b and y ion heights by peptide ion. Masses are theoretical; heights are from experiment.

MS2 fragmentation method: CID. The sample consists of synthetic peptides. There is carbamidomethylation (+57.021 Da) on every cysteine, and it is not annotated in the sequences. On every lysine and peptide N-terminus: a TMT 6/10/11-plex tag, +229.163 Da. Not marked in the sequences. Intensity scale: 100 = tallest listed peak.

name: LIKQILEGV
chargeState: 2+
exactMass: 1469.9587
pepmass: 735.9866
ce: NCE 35
mz_values: [343.254,456.338,471.331,527.873,584.415,648.936,658.377,677.447,813.596,941.655,1015.635,1054.739,1128.719,1167.823]
intensity_values: [6.0,5.0,22.0,41.0,56.0,100.0,3.0,33.0,3.0,3.0,6.0,3.0,7.0,2.0]
ion: ["b1","b2","b4++","b5++","b6++","b7++","y6","b8++","b3","b4","y7","b5","y8","b6"]

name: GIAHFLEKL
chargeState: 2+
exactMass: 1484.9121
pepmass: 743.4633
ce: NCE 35
mz_values: [287.192,304.690,400.276,439.781,471.313,489.360,499.287,543.829,600.371,608.372,618.402,677.916,731.486,755.440,868.524,878.555,997.567,1015.614,1086.651,1199.735]
intensity_values: [13.0,1.0,51.0,2.0,37.0,44.0,60.0,8.0,16.0,32.0,17.0,100.0,23.0,15.0,13.0,32.0,27.0,33.0,26.0,5.0]
ion: ["b1","b4++","b2","y5++","b3","y2","b7++","y7++","y8++","b4","y3","b8++","y4","b5","b6","y5","b7","y6","y7","y8"]

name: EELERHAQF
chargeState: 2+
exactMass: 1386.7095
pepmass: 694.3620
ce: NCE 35
mz_values: [251.624,294.145,329.675,359.213,365.182,394.196,443.745,488.255,502.241,512.275,515.259,547.793,601.339,611.823,658.342,730.382,787.385,886.483,900.469,1023.542,1029.511,1094.579]
intensity_values: [1.0,4.0,1.0,18.0,4.0,5.0,14.0,33.0,20.0,19.0,1.0,42.0,16.0,100.0,49.0,43.0,9.0,26.0,32.0,5.0,26.0,7.0]
ion: ["y4++","y2","y5++","b1","y3","y6++","b5++","b2","y4","b6++","y8++","b7++","b3","b8++","y5","b4","y6","b5","y7","b6","y8","b7"]

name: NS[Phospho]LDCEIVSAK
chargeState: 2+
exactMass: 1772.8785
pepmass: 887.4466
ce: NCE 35
mz_values: [344.213,376.276,447.313,511.211,534.345,575.802,632.344,633.413,715.844,739.323,746.497,875.540,899.353,1028.396,1035.571,1141.480,1150.598,1240.548,1263.682,1398.617,1430.680]
intensity_values: [41.7,91.7,25.0,8.3,58.3,4.2,8.3,37.5,16.7,58.3,33.3,12.5,4.2,16.7,100.0,25.0,37.5,25.0,41.7,20.8,4.2]
ion: ["b1","y1","y2","b2","y3","y8++","y9++","y4","y10++","b4","y5","y6","b5","b6","y7","b7","y8","b8","y9","b10","y10"]

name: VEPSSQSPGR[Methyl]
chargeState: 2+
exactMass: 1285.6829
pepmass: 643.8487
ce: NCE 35
mz_values: [189.135,329.239,343.209,366.685,415.212,430.241,458.281,479.733,555.334,558.299,729.398,732.363,829.416,857.457,944.489,958.459,1098.563]
intensity_values: [5.0,26.0,6.0,1.0,1.0,17.0,69.0,3.0,6.0,8.0,6.0,3.0,100.0,11.0,26.0,29.0,11.0]
ion: ["y1","b1","y3","y7++","y8++","y4","b2","y9++","b3","y5","b5","y7","y8","b6","b7","y9","b9"]

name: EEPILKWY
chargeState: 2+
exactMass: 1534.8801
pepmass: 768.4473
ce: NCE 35
mz_values: [359.213,488.255,585.308,677.910,698.392,725.418,811.476,838.502,951.586,1048.639,1168.734,1177.682]
intensity_values: [30.0,58.0,100.0,96.0,16.0,25.0,16.0,16.0,3.0,87.0,2.0,18.0]
ion: ["b1","b2","b3","b7++","b4","y3","b5","y4","y5","y6","b6","y7"]

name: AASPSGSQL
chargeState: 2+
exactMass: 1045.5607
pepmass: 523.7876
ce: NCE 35
mz_values: [260.160,301.207,347.193,372.244,404.214,459.276,491.246,588.299,643.361,675.331,700.383,746.368,787.415,915.473]
intensity_values: [24.4,4.4,6.7,17.8,13.3,100.0,37.8,37.8,35.6,8.9,40.0,2.2,57.8,11.1]
ion: ["y2","b1","y3","b2","y4","b3","y5","y6","b5","y7","b6","y8","b7","b8"]

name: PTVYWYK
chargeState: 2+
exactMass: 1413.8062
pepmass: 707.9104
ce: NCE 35
mz_values: [376.276,428.271,527.339,539.339,690.402,725.418,876.482,888.482,987.550,1039.545,1088.598]
intensity_values: [35.0,30.0,51.0,46.0,68.0,59.0,28.0,100.0,21.0,21.0,12.0]
ion: ["y1","b2","b3","y2","b4","y3","b5","y4","y5","b6","y6"]

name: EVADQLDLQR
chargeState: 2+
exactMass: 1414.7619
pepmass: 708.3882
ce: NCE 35
mz_values: [303.178,359.213,416.262,458.281,529.318,531.289,644.345,772.431,885.488,887.458,958.495,1000.515,1057.564,1113.599,1241.657]
intensity_values: [1.0,20.0,64.0,12.0,10.0,6.0,100.0,85.0,11.0,7.0,15.0,89.0,22.0,9.0,11.0]
ion: ["y2","b1","y3","b2","b3","y4","b4","y6","b6","y7","y8","b7","y9","b8","b9"]

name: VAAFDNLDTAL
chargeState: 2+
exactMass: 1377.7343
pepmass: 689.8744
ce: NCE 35
mz_values: [471.313,618.381,646.341,847.451,960.535,1075.562,1176.610]
intensity_values: [14.3,28.6,100.0,14.3,42.9,14.3,14.3]
ion: ["b3","b4","y6","b6","b7","b8","b9"]

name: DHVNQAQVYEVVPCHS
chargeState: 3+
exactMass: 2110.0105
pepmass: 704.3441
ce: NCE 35
mz_values: [243.109,345.197,348.187,403.139,412.217,447.735,482.256,495.721,500.192,511.764,561.299,581.324,599.261,609.285,642.830,644.803,707.352,756.886,765.854,806.420,815.388,823.426,827.372,854.946,894.463,934.962,990.435,1022.522,1089.503,1121.590,1217.562,1288.599]
intensity_values: [6.0,3.0,5.0,4.0,20.0,19.0,18.0,1.0,100.0,59.0,62.0,12.0,30.0,3.0,17.0,2.0,35.0,88.0,1.0,73.0,1.0,7.0,21.0,2.0,12.0,2.0,46.0,6.0,14.0,7.0,5.0,2.0]
ion: ["y2","b1","b4++","y3","b5++","b6++","b2","y8++","y4","b7++","b8++","b3","y5","y10++","b9++","y11++","b10++","b11++","y13++","b12++","y14++","b5","y7","b13++","b6","b14++","y8","b7","y9","b8","y10","y11"]